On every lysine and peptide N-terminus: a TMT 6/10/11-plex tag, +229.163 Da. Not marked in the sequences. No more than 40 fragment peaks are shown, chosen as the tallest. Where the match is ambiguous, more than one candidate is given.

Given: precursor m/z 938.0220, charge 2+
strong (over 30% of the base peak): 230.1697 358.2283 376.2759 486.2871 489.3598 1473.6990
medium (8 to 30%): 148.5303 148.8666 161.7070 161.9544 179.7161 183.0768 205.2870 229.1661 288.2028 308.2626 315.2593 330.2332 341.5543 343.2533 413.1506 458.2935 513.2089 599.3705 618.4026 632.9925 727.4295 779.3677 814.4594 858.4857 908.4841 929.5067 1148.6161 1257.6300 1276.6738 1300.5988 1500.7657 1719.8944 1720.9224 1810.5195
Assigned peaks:
376.2759 → y1 +K
489.3598 → y2 +L
618.4026 → y3 +E
1148.6161 → y7
1276.6738 → y8 +Q
358.2283 → b1 +Q
486.2871 → b2 +Q
599.3705 → b3 +I
727.4295 → b4 +Q
814.4594 → b5 +S
330.2332 → a1
458.2935 → a2
929.5067 → prec-NH3 2+
230.1697 → intact tag
Ranked matches:
1) QQIQSWQEELK - 0.99
Modifications: only the fixed ones
Elemental formula: C78[13C]8H137N19[15N]2O25
Matched intensity: 52%
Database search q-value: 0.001
Source protein: Nesprin-1 (SYNE1, A0A8C0SWQ7)
Location: 4856-4866
Precursor neutral mass: 1874.029 Da

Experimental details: The sample derives from Canis lupus familiaris. The protease here was trypsin. Data were collected on Orbitrap Fusion Lumos.